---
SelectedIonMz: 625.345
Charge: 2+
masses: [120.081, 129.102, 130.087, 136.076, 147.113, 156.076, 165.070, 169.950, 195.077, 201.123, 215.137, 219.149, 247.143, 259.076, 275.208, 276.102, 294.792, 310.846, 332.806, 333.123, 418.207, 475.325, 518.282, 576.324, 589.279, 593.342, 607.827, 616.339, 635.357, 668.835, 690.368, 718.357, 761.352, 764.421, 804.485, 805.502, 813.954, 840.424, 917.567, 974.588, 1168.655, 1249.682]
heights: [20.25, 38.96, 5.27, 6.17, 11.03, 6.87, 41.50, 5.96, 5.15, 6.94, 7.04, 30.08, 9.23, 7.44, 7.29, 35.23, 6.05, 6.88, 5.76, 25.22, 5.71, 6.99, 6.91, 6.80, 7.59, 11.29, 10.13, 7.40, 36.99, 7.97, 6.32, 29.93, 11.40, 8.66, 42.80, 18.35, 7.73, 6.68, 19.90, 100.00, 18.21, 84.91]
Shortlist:
1. M(ox)QGLSIESLKK, 0.50
2. M(ox)QGLSLESLKK, 0.50
Measured neutral mass: 1248.675 Da
Identified fragments for the first candidate:
| m/z | ion |
|---|---|
| 129.102 | y(1)-18 |
| 130.087 | y(1)-17 |
| 147.113 | y(1) |
| 259.076 | b(2)-17 |
| 275.208 | y(2) |
| 276.102 | b(2) |
| 333.123 | b(3) |
| 475.325 | y(4) |
| 593.342 | parent-64^2 |
| 616.339 | parent-18^2 |
| 804.485 | y(7) |
| 917.567 | y(8) |
| 974.588 | y(9) |
| 1249.682 | parent |

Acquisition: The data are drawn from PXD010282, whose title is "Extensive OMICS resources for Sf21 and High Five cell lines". The study covers Spodoptera frugiperda and Trichoplusia ni. The sample: strain: High Five; material: cells; extract: tryptic peptides, high pH reversed-phase prefractionated; method: MaxQuant Andromeda peak list, HCD FTMS. Proteolysis: trypsin. Processing: isotope clusters collapsed and converted to charge 1; other peaks left as measured.